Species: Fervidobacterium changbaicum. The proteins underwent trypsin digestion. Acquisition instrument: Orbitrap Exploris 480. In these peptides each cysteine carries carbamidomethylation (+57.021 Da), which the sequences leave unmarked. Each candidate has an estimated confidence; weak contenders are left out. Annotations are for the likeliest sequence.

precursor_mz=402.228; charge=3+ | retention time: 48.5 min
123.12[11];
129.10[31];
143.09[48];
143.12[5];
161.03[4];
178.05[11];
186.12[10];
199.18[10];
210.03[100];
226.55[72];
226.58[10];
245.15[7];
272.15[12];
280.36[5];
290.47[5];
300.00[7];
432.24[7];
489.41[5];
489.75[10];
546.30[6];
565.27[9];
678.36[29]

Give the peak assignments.
199.18 a2+, 432.24 y7++, 489.75 y8++, 546.30 y9++, 565.27 y4+, 678.36 y5+

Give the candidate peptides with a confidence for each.
LLDGKLENFR
Confidence in the match: high, 99%

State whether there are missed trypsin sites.
1 left uncut: after K5.

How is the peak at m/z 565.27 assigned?
The peak at m/z 565.27 belongs to y4+, i.e. the last 4 residues (ENFR), charge 1+.

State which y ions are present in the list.
y4, y5, y7, y8 and y9.